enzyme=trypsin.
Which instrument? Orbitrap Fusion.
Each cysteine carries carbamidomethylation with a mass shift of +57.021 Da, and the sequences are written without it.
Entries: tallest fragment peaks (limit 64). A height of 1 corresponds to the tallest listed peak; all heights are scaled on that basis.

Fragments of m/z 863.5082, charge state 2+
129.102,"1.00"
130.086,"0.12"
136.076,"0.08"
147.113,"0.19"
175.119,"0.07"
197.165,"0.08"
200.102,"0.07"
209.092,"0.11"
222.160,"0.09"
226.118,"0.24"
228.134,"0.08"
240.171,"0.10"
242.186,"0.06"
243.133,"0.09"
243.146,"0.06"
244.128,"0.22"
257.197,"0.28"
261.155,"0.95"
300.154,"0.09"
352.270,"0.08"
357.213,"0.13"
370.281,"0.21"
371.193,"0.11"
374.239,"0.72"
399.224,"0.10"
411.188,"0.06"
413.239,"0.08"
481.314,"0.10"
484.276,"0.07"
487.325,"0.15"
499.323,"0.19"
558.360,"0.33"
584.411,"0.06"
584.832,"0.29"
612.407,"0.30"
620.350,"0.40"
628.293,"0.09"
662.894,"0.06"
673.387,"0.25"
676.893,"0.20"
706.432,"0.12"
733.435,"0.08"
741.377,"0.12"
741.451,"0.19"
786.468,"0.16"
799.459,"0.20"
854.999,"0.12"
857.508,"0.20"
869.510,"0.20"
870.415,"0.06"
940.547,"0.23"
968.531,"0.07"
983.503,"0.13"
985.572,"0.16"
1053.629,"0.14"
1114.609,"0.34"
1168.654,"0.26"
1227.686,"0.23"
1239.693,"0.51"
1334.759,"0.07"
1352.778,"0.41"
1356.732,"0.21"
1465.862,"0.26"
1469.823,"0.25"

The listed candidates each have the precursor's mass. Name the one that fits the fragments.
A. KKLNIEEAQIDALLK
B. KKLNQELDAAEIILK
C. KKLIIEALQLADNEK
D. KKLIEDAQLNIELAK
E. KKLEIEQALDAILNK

E, that is, KKLEIEQALDAILNK. Matched b and y ions per candidate: 6 for A, 6 for B, 6 for C, 8 for D and 30 for E.

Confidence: 99%
Fragment ions: 129.102 [y1-H2O]; 130.086 [y1-NH3]; 147.113 [y1]; 200.102 [int. QA]; 228.134 [int. LN]; 240.171 [b2-NH3]; 242.186 [int. KL]; 243.133 [int. LE]; 243.146 [y2-H2O]; 244.128 [y2-NH3]; 257.197 [b2]; 261.155 [y2]; 300.154 [int. ALD]; 352.270 [b3-H2O]; 357.213 [y3-NH3]; 370.281 [b3]; 371.193 [int. IEQ]; 374.239 [y3]; 413.239 [int. LDAI]; 481.314 [b4-H2O]; 487.325 [y4]; 499.323 [b4]; 558.360 [y5]; 584.411 [a5]; 584.832 [b10²⁺]; 612.407 [b5]; 620.350 [b11²⁺]; 673.387 [y6]; 676.893 [b12²⁺]; 733.435 [b13²⁺]; 741.451 [b6]; 786.468 [y7]; 799.459 [y14²⁺]; 854.999 [precursor-NH3²⁺]; 857.508 [y8]; 869.510 [b7]; 940.547 [b8]; 968.531 [y9-NH3]; 985.572 [y9]; 1053.629 [b9]; 1114.609 [y10]; 1168.654 [b10]; 1227.686 [y11]; 1239.693 [b11]; 1334.759 [b12-H2O]; 1352.778 [b12]; 1356.732 [y12]; 1465.862 [b13]; 1469.823 [y13]